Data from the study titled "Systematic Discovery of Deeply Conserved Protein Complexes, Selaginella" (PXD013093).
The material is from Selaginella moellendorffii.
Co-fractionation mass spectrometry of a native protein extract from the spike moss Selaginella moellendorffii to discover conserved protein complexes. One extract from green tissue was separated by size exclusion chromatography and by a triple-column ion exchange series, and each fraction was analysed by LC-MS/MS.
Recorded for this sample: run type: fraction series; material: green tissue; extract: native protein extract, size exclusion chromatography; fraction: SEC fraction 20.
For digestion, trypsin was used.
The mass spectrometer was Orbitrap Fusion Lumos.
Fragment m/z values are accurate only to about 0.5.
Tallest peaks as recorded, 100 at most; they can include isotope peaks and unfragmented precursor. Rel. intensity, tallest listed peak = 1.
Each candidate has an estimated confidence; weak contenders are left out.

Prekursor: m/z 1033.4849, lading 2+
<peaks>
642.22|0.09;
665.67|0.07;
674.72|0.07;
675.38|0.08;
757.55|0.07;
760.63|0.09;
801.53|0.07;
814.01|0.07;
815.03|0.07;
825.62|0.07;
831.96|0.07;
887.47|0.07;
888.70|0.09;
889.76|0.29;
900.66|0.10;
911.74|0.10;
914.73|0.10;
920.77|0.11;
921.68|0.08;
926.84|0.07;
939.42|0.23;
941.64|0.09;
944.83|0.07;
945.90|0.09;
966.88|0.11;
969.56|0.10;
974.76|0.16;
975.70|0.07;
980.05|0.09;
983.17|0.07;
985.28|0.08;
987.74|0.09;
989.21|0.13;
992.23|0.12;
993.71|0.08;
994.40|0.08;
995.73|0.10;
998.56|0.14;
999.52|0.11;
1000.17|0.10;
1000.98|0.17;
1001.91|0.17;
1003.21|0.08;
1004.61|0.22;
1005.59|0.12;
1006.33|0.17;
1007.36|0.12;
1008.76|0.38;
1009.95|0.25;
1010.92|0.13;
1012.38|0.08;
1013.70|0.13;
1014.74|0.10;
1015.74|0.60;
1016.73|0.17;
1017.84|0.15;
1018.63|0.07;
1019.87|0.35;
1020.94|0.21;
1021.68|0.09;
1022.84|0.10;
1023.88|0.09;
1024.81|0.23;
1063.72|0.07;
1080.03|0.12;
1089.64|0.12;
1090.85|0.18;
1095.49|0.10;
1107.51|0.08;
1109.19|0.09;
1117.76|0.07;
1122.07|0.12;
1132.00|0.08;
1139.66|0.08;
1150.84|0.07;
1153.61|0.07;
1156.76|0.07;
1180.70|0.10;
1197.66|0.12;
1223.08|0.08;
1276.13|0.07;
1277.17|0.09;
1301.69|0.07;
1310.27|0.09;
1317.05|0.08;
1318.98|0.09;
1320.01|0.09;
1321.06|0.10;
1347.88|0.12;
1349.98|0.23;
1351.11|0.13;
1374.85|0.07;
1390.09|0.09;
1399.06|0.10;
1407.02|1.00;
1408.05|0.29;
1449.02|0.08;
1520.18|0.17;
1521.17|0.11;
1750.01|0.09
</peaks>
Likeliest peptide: QDDTSIGPMISESSAATVEK
Match probability: 98%
Modifications: none; Monoisotopic mass: 2064.9521 Da; Precursor mass error: +1.5 ppm; Explained intensity: 21%; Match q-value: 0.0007; Order not fixed by the main ion series: Q1-I6, P8-I10, S11-S14, A15-K20
Peak identities: y14 at 1407.02, y10 at 1008.76, y14 M+1 at 1408.05, y10 M+1 at 1009.95, prec-H2O++ at 1024.81, y13 at 1349.98, y13 M+1 at 1351.11, b14 at 1449.02, a11 at 1117.76